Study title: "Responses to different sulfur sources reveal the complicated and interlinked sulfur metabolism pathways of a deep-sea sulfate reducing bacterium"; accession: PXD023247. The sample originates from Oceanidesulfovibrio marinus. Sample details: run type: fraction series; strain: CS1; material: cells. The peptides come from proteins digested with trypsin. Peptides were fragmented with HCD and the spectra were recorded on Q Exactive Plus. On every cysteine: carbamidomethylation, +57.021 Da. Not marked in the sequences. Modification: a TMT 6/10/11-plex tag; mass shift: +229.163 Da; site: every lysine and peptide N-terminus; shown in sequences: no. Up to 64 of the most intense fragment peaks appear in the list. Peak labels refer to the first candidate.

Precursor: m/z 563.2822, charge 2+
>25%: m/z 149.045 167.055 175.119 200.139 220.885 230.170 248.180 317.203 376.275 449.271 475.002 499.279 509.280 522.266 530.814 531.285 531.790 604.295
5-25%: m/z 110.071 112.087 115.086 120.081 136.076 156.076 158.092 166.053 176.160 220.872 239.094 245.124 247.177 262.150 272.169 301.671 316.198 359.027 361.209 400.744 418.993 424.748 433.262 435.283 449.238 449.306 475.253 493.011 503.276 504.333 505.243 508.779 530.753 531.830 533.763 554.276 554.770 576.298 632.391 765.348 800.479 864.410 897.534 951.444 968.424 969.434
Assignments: imm(R-NH3) at 112.087, imm(Y) at 136.076, y1-NH3 at 158.092, y1 at 175.119, intact tag at 230.170, y2-NH3 at 245.124, y2 at 262.150, b1 at 361.209, b2 at 475.253, y4-NH3 at 505.243, y4 at 522.266, precursor-H2O^2 at 554.276, precursor-NH3^2 at 554.770, a3 at 576.298, b3 at 604.295, y6 at 765.348, b5 at 864.410, b6 at 951.444
Peptide candidates:
- MNEPYSR [0.95]
Chemical formula: C45[13C]4H77N12[15N]O15S
Mass error: +1.0 ppm
Bonds covered: 5 of 6
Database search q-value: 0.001
Neutral mass: 1124.550 Da
Order not shown by the fragments: P4-Y5